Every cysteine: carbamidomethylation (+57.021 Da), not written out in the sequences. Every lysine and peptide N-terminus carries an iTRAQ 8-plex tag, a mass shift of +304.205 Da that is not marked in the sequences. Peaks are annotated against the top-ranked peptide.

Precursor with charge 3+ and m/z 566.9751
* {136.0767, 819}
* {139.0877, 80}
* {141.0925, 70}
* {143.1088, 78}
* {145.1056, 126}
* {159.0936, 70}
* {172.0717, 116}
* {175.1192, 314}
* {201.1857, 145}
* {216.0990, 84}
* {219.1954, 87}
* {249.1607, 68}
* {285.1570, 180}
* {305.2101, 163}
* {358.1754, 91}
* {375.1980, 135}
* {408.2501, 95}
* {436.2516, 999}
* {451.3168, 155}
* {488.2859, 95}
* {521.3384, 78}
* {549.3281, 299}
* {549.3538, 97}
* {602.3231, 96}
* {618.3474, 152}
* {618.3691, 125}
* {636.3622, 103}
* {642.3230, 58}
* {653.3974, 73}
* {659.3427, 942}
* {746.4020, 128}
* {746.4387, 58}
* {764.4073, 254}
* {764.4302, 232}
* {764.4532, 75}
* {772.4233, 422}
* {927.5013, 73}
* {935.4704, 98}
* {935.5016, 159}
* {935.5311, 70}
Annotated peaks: immonium Y (136.08) | int GN (172.07) | y1 (175.12) | int SQ (216.10) | int LGN (285.16) | whole tag (305.21) | y3-NH3 (358.18) | y3 (375.20) | a1 (408.25) | b1 (436.25) | y4 (488.29) | a2 (521.34) | b2 (549.33) | y5 (602.32) | b3-H2O (618.37) | b3 (636.36) | y6-NH3 (642.32) | y6 (659.34) | b4 (764.43) | y7 (772.42) | b5 (927.50) | y8 (935.50)
Candidate: MLSQYLGNIAER
Estimated confidence: 0.99
Formula: C67[13C]7H123N20[15N]O22S | Mass error: -2.5 ppm | Bonds covered: 10 of 11 | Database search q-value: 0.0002 | Protein match: VWFA domain-containing protein (COL6A6, A0ABI7ZNB0) | Position in protein: 1369-1380 | Precursor neutral mass: 1697.903 Da

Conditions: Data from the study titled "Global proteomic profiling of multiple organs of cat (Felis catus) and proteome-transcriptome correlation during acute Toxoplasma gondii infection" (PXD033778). The sample under study is from Felis catus. Sample conditions: time: 7 days post-infection. The digesting enzyme was trypsin. The mass spectrometer was TripleTOF 5600.